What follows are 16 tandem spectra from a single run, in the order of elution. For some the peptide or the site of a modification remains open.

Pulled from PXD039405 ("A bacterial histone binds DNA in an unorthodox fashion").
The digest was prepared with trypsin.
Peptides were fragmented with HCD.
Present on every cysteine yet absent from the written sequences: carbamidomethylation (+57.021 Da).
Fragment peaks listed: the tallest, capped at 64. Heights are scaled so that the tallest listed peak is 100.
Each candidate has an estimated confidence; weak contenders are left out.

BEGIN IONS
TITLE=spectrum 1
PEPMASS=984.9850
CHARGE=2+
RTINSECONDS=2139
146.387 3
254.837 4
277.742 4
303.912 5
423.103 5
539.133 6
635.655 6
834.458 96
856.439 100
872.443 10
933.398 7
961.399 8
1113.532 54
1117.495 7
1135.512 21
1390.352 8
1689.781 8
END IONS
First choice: no confident match

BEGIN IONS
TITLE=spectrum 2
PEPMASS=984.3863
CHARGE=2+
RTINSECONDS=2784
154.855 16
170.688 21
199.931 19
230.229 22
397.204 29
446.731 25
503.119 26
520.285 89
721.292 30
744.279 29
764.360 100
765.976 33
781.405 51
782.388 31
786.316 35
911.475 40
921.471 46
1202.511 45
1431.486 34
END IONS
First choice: no confident match

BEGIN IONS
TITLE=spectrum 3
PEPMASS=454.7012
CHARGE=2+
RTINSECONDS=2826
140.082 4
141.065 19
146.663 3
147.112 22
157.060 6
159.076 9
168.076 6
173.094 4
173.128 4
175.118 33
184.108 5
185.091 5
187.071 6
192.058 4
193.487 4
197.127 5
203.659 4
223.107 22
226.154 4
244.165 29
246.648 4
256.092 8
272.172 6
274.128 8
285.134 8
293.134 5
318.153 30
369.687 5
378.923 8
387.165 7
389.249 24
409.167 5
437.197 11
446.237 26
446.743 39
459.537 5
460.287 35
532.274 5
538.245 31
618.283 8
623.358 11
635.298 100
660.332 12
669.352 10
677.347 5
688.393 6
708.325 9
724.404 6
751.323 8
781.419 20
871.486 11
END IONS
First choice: ASDPTMMR - 90%
Mods: none
Residues the ladder does not order: A1-S2
Peak labels: 175.118 = y1 | 437.197 = y3 | 538.245 = y4 | 635.298 = y5 | 318.153 = y5 2+ | 159.076 = b2 | 141.065 = b2-H2O | 256.092 = b3-H2O

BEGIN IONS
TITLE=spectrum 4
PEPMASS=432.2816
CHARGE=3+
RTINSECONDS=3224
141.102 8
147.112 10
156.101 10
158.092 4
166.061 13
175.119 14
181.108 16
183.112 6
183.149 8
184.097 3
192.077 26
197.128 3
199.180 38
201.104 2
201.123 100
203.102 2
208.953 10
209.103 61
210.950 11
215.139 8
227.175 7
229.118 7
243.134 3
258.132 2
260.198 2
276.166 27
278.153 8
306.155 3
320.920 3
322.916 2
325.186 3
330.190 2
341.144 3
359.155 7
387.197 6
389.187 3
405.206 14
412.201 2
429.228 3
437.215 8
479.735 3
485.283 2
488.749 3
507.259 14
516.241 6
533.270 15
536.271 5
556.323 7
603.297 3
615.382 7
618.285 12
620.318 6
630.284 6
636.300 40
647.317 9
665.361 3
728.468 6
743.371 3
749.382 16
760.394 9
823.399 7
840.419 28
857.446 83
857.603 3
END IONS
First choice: unidentified
Several fragments fit a peptide of similar m/z: DIAHPLNQETR, 3+, precursor 431.89. Ions: 175.119 = y1 | 229.118 = b2 | 276.166 = y2 | 405.206 = y3 | 437.215 = b4 | 533.270 = y4 | 760.394 = y6 | 857.446 = y7

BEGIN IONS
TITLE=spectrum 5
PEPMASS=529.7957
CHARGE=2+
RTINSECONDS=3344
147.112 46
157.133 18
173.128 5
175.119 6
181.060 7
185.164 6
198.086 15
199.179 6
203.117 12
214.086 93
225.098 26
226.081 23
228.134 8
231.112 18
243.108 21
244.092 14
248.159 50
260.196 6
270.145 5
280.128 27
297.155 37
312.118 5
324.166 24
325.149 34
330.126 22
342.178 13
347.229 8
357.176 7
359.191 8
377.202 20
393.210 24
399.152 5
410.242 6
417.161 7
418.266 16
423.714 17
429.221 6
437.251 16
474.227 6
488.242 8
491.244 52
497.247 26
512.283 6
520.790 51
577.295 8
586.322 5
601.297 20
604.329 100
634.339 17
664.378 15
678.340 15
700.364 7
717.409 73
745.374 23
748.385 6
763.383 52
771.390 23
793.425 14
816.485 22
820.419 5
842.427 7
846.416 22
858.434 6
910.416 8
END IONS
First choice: LNNIQESIK - 80% or something unlisted - 20%
Peak labels: 147.112 = y1 | 260.196 = y2 | 347.229 = y3 | 604.329 = y5 | 717.409 = y6 | 228.134 = b2 | 342.178 = b3 | 586.322 = y5-H2O | 324.166 = b3-H2O | 325.149 = b3-NH3 | 437.251 = b4-H2O | 520.790 = precursor-H2O 2+
Probably co-isolated: FM[+15.9949]ETDASLK, 2+, precursor 529.25. Ions: 418.266 = y4 | 634.339 = y6 | 763.383 = y7 | 910.416 = y8

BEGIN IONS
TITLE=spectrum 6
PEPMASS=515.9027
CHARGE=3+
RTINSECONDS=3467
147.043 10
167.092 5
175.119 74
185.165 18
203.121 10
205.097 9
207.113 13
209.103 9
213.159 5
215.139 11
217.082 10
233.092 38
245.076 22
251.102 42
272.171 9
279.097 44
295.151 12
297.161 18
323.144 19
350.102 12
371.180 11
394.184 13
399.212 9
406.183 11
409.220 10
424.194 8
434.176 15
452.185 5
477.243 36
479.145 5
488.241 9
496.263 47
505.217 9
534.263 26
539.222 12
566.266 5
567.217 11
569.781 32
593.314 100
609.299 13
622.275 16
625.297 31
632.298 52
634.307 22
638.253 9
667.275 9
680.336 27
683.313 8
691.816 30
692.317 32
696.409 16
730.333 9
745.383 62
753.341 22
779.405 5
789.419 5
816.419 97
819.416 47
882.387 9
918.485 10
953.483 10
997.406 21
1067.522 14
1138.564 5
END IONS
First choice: not identified
Several fragments fit a peptide of similar m/z: FGISM[+15.9949]DECPPSHR, 3+, precursor 516.89. Ions: 175.119 = y1 | 205.097 = b2 | 399.212 = y3 | 496.263 = y4 | 593.314 = y5 | 667.275 = b6 | 753.341 = y6 | 882.387 = y7

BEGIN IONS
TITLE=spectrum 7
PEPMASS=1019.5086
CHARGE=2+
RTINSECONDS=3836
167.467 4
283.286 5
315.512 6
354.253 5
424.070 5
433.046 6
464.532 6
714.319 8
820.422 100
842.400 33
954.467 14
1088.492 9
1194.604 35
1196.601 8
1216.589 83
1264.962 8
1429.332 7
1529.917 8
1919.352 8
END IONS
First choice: no reliable match

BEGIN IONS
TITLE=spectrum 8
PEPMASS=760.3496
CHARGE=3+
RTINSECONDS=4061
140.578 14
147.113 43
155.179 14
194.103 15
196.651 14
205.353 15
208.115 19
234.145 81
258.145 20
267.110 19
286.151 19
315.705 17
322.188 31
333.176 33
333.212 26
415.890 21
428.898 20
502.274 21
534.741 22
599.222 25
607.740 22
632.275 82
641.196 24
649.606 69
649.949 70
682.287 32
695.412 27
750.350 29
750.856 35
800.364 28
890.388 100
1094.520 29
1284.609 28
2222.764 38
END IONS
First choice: unknown

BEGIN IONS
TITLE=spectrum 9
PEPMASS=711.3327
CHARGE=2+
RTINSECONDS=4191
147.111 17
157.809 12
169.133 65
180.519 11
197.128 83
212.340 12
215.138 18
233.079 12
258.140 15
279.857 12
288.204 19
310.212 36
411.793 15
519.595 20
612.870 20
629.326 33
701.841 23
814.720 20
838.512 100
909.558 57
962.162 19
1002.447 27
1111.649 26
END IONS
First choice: not identified

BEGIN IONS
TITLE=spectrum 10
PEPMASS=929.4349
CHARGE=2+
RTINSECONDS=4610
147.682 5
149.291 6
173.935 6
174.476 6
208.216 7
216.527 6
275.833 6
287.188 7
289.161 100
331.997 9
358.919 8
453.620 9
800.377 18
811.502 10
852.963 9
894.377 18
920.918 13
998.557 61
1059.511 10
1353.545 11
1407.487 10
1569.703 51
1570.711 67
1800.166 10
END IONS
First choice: unknown

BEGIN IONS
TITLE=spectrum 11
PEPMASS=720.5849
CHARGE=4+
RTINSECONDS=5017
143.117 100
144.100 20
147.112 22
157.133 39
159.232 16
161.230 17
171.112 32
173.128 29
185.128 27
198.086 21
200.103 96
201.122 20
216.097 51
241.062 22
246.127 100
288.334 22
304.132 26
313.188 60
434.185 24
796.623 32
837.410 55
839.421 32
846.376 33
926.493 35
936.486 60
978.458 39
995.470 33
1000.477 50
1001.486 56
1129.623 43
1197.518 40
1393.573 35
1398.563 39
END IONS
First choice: no reliable match

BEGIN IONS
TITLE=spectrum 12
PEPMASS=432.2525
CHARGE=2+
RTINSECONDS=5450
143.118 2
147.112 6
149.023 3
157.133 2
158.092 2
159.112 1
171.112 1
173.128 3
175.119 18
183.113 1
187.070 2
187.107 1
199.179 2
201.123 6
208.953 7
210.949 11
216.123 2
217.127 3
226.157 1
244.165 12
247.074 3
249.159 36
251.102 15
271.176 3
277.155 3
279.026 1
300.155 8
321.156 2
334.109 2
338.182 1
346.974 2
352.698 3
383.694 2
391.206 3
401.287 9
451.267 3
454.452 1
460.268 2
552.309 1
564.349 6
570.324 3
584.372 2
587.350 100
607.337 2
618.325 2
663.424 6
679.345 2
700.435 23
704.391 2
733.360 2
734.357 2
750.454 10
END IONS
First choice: YLGELLR - 65% or something unlisted - 35%
Peak labels: 175.119 = y1 | 401.287 = y3 | 587.350 = y5 | 700.435 = y6 | 277.155 = b2 | 158.092 = y1-NH3 | 271.176 = y2-NH3 | 570.324 = y5-NH3 | 249.159 = a2 | 143.118 = int LG-CO | 171.112 = int LG | 187.070 = int GE | 300.155 = int LGE

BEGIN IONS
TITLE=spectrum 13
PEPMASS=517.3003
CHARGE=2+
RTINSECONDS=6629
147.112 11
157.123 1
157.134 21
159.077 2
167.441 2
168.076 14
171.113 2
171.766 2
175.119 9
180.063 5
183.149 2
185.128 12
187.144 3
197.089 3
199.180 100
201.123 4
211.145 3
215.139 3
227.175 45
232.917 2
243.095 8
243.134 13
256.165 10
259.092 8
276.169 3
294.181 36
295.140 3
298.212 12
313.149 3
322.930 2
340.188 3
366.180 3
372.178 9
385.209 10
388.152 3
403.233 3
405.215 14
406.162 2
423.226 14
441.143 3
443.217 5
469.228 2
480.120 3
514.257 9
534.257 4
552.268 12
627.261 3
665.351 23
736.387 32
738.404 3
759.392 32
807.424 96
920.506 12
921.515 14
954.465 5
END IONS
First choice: IIAEFDVVK - 45% or something unlisted - 55%
Peak labels: 147.112 = y1 | 736.387 = y6 | 807.424 = y7 | 920.506 = y8 | 227.175 = b2 | 298.212 = b3 | 199.180 = a2 | 157.134 = int IA-CO | 185.128 = int IA | 921.515 = y8 isotope

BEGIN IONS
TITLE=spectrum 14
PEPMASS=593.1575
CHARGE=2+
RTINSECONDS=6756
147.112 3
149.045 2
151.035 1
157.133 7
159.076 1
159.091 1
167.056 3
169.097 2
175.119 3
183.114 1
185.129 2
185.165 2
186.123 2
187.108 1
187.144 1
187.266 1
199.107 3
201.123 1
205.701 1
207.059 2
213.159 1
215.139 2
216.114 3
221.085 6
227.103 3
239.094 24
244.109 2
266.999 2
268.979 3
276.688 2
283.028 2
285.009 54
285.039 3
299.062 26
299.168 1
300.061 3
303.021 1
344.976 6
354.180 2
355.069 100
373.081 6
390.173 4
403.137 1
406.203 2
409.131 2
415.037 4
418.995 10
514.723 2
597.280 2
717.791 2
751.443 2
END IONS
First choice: unassigned

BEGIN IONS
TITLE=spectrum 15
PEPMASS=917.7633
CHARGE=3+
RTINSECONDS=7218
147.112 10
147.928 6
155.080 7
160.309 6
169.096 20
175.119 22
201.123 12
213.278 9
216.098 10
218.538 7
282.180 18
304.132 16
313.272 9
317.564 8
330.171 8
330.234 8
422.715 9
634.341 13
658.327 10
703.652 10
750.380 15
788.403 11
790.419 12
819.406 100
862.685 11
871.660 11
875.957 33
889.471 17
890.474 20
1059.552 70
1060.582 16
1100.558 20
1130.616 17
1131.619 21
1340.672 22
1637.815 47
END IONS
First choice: none found

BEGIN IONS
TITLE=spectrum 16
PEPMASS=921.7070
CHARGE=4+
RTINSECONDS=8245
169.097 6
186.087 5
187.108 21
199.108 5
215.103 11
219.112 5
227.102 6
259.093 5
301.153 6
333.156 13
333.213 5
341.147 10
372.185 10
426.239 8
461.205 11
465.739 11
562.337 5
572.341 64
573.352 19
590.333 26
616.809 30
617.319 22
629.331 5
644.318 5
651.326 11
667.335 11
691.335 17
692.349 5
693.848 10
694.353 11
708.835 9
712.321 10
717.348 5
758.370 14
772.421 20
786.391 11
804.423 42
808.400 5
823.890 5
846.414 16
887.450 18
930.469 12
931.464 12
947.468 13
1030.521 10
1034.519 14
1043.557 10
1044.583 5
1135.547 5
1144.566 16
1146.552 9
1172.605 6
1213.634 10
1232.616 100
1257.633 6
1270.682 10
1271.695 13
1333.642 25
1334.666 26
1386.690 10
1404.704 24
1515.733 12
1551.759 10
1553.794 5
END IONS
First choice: VDPELHIPENIEEM[+15.9949]LSVNAFATPTFDSEPVAKK - 80% or something unlisted - 20%
Peak labels: 215.103 = b2 | 691.335 = b6 | 804.423 = b7 | 1030.521 = b9 | 1144.566 = b10 | 629.331 = b11 2+ | 1386.690 = b12 | 693.848 = b12 2+ | 1515.733 = b13 | 758.370 = b13 2+ | 187.108 = a2 | 694.353 = b12 2+ isotope